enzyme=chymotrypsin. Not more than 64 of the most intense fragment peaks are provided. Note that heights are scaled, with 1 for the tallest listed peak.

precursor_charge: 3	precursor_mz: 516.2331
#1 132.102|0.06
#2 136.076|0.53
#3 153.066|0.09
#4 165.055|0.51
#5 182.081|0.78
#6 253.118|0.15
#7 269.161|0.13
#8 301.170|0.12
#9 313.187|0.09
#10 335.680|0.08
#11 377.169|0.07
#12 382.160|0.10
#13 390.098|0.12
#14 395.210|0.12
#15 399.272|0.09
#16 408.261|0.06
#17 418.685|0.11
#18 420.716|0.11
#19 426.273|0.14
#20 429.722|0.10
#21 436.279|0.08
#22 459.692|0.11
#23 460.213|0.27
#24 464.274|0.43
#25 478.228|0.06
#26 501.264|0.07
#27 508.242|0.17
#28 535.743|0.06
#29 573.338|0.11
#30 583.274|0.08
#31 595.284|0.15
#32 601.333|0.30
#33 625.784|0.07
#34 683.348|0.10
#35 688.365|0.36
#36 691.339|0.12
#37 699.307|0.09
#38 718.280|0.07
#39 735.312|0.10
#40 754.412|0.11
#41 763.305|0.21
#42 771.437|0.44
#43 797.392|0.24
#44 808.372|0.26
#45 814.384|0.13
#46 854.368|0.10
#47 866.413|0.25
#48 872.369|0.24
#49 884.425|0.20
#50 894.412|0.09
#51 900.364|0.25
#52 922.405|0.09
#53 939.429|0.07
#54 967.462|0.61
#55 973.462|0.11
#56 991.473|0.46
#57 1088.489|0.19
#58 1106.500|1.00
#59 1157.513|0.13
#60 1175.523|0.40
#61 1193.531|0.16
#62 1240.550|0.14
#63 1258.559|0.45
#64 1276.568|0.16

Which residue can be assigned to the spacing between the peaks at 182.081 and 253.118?
Delta = 71.037; match: alanine (A) (residue mass 71.037).

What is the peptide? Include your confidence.
RLGHHSTSDDSTAY
Reliability: 0.99
Other possibilities: n/a

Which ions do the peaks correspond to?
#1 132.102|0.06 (?)
#2 136.076|0.53 (imm. Y)
#3 153.066|0.09 (?)
#4 165.055|0.51 (?)
#5 182.081|0.78 (y1)
#6 253.118|0.15 (y2)
#7 269.161|0.13 (?)
#8 301.170|0.12 (b5++)
#9 313.187|0.09 (?)
#10 335.680|0.08 (b6-H2O++)
#11 377.169|0.07 (?)
#12 382.160|0.10 (?)
#13 390.098|0.12 (?)
#14 395.210|0.12 (b7++)
#15 399.272|0.09 (?)
#16 408.261|0.06 (?)
#17 418.685|0.11 (?)
#18 420.716|0.11 (?)
#19 426.273|0.14 (?)
#20 429.722|0.10 (b8-H2O++)
#21 436.279|0.08 (a4)
#22 459.692|0.11 (?)
#23 460.213|0.27 (?)
#24 464.274|0.43 (b4)
#25 478.228|0.06 (?)
#26 501.264|0.07 (?)
#27 508.242|0.17 (?)
#28 535.743|0.06 (?)
#29 573.338|0.11 (a5)
#30 583.274|0.08 (?)
#31 595.284|0.15 (?)
#32 601.333|0.30 (b5)
#33 625.784|0.07 (?)
#34 683.348|0.10 (?)
#35 688.365|0.36 (b6)
#36 691.339|0.12 (?)
#37 699.307|0.09 (?)
#38 718.280|0.07 (?)
#39 735.312|0.10 (?)
#40 754.412|0.11 (?)
#41 763.305|0.21 (?)
#42 771.437|0.44 (?)
#43 797.392|0.24 (?)
#44 808.372|0.26 (?)
#45 814.384|0.13 (?)
#46 854.368|0.10 (?)
#47 866.413|0.25 (?)
#48 872.369|0.24 (?)
#49 884.425|0.20 (?)
#50 894.412|0.09 (?)
#51 900.364|0.25 (?)
#52 922.405|0.09 (?)
#53 939.429|0.07 (?)
#54 967.462|0.61 (?)
#55 973.462|0.11 (b9-H2O)
#56 991.473|0.46 (b9)
#57 1088.489|0.19 (b10-H2O)
#58 1106.500|1.00 (b10)
#59 1157.513|0.13 (?)
#60 1175.523|0.40 (b11-H2O)
#61 1193.531|0.16 (b11)
#62 1240.550|0.14 (?)
#63 1258.559|0.45 (?)
#64 1276.568|0.16 (b12-H2O)

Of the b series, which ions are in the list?
b4, b5, b6, b7, b9, b10 and b11.